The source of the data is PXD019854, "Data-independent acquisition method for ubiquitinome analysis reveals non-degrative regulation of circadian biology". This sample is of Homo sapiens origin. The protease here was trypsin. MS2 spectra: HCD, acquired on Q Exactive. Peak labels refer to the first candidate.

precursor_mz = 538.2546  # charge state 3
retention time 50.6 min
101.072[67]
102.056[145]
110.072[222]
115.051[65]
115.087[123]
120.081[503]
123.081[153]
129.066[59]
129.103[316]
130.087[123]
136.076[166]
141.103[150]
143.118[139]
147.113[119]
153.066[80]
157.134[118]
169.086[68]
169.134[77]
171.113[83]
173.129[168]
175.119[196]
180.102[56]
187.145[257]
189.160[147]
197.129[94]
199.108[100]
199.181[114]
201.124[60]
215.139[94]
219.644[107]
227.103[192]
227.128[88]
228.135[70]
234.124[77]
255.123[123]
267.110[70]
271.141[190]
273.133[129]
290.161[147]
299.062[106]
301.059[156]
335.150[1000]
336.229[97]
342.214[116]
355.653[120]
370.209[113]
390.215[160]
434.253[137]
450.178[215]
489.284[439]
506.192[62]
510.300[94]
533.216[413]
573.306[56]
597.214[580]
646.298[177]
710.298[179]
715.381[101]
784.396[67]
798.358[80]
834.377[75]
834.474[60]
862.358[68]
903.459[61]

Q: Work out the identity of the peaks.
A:
ion	m/z
E immonium	102.056
F immonium	120.081
y1	175.119
y2	335.150
y5(2+)	355.653
b2	390.215
y3	450.178
b3	489.284
y4-CH4SO	533.216
y4	597.214
y5-CH4SO	646.298
y5	710.298
b5	715.381
b6-H2O	784.396
y7-CH4SO	834.377
b7	903.459

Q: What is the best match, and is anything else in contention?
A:
- FK[+114.0429]VPESTLM[+15.9949]DC[+57.0215]R (prob. 0.99)

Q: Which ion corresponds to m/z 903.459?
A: Peak m/z 903.459 -> b7: the first 7 residues (FKVPEST), charge 1+.

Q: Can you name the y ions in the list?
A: y1, y2, y3, y4 and y5.